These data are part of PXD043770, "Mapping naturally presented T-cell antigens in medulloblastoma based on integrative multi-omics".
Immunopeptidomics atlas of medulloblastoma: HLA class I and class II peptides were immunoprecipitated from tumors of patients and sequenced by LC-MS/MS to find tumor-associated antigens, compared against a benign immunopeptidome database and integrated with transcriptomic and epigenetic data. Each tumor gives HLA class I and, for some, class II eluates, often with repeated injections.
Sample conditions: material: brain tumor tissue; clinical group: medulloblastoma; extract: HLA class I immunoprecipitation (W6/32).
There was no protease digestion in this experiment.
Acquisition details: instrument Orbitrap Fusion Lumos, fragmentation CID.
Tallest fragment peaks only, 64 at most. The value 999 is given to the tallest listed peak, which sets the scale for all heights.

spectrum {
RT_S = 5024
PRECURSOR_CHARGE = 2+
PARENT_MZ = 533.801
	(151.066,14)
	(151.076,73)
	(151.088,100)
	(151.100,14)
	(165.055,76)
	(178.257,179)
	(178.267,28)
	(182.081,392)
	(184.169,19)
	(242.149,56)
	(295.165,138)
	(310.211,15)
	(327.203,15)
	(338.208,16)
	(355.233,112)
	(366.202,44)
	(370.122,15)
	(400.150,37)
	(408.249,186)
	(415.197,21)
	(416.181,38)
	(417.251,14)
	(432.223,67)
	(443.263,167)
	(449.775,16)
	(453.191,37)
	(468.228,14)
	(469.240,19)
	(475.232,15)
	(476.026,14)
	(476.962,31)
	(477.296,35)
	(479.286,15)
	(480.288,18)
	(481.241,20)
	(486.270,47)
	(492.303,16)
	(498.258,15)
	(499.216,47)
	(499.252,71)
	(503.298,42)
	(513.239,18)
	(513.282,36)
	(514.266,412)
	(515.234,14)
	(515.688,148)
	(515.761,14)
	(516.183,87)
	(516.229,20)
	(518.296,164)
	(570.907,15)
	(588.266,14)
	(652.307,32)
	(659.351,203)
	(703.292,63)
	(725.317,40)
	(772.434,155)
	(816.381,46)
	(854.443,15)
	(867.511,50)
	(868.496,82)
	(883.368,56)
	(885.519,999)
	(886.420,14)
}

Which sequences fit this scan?
LVNGFQLLY
How sure: confident, 99%
Not ruled out: nothing close

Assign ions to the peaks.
{"y1": 182.08, "y2": 295.17, "y3": 408.25, "y7": 854.44, "b3": 327.20, "b6": 659.35, "b7": 772.43, "b8": 885.52, "y4-H2O": 518.30, "b5-H2O": 513.28, "b5-NH3": 514.27, "b8-H2O": 867.51, "b8-NH3": 868.50, "QL internal": 242.15, "QLL internal": 355.23}

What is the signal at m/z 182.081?
The m/z 182.081 peak is y1, meaning the last residue (Y), charge 1+.